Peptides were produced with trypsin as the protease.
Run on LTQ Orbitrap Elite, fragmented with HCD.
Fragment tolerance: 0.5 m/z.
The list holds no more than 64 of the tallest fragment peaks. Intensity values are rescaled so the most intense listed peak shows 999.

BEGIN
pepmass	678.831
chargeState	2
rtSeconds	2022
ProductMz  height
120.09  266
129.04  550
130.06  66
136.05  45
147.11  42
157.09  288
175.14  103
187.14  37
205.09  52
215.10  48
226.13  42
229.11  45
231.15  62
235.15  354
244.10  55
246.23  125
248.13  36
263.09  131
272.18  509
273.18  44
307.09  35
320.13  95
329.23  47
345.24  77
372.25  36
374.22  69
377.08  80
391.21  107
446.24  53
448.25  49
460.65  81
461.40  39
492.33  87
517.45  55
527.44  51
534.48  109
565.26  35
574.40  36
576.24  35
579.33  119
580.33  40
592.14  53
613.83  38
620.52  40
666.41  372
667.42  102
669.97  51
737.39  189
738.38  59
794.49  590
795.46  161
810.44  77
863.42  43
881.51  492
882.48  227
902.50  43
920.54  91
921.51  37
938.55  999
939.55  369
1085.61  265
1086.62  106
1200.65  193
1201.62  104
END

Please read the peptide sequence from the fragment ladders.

A precursor at m/z 678.831 with charge 2+ means a neutral mass of 1355.647 Da.

Here is the y series, read from the C-terminus and starting from water plus a proton (19.018):
y1 175.14: +156.12 = R
y2 246.23: +71.09 = A
y3 345.24: +99.01 = V
y4 492.33: +147.09 = F
y5 579.33: +87.00 = S
y6 666.41: +87.08 = S
y7 737.39: +70.98 = A
y8 794.49: +57.10 = G
y9 881.51: +87.02 = S
y10 938.55: +57.04 = G
y11 1085.61: +147.06 = F
y12 1200.65: +115.04 = D
Gap between the last y ion and the whole peptide (MH+): 156.00 = possibly R, or G + V (order not shown)

Stepping through the b ions from the N-terminus, beginning from a proton (1.007):
b ion 157.09: +156.08 = possibly R, or G + V (order not shown)
b ion 272.18: +115.09 = D

Result: <gap 156.08>DFGSGASSFVAR, incomplete where a mass is shown.

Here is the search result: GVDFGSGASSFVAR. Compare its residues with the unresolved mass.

The gap of 156.08 is GV, calculated 156.090.
Its calculated mass is 1355.647 Da, and the precursor gives 1355.647.

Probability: 99%
Assignments: 938.55 -> y10 | 794.49 -> y8 | 129.04 -> a2 | 272.18 -> b3 | 881.51 -> y9 | 666.41 -> y6 | 939.55 -> y10 iso1 | 157.09 -> b2 | 120.09 -> imm. F | 1085.61 -> y11 | 882.48 -> y9 iso1 | 1200.65 -> y12 | 737.39 -> y7 | 795.46 -> y8 iso1 | 246.23 -> y2 | 579.33 -> y5 | 534.48 -> y11-H2O 2+ | 391.21 -> a4 | 1086.62 -> y11 iso1 | 1201.62 -> y12 iso1 | 175.14 -> y1 | 667.42 -> y6 iso1 | 920.54 -> y10-H2O | 492.33 -> y4 | 345.24 -> y3 | 738.38 -> y7 iso1 | 244.10 -> a3 | 669.97 -> precursor-H2O 2+ | 448.25 -> a5 | 229.11 -> y2-NH3 | 863.42 -> y9-H2O | 580.33 -> y5 iso1